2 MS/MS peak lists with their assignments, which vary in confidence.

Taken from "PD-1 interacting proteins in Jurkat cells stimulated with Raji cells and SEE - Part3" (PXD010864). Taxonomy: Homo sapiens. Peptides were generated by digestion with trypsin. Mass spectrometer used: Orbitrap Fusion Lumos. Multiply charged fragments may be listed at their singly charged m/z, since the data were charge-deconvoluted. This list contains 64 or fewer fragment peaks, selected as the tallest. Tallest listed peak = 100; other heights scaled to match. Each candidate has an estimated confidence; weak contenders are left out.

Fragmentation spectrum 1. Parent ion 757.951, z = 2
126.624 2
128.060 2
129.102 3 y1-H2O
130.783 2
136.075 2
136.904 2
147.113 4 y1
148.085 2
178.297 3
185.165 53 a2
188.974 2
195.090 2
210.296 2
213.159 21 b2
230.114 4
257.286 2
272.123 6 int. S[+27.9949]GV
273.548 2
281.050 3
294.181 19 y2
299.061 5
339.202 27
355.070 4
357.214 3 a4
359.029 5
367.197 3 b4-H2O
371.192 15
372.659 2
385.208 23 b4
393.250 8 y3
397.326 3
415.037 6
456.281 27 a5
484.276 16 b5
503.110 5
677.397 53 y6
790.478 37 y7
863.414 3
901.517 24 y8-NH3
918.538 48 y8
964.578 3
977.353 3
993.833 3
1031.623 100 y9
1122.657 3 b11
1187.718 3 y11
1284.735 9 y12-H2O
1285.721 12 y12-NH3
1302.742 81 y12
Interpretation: VIS[+27.9949]GVLQLGNIVFK - very likely

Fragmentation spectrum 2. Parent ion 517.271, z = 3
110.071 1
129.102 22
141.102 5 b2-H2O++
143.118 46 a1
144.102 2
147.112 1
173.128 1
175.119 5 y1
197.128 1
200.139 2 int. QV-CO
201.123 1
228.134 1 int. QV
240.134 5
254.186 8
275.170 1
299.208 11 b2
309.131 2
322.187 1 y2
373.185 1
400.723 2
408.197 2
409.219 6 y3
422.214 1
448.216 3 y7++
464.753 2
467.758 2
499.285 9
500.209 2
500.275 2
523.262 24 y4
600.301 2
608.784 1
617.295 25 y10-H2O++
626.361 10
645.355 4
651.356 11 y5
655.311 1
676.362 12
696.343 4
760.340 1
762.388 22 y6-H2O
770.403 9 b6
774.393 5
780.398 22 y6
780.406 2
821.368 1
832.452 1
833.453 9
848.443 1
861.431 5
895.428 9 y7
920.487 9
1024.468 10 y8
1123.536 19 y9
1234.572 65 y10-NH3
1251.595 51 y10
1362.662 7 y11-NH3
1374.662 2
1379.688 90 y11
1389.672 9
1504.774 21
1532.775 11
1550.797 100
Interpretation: [+57.0215]-LKQVEDEKNSFR - toss-up or LK[+57.0215]QVEDEKNSFR - long shot
Localization is not certain.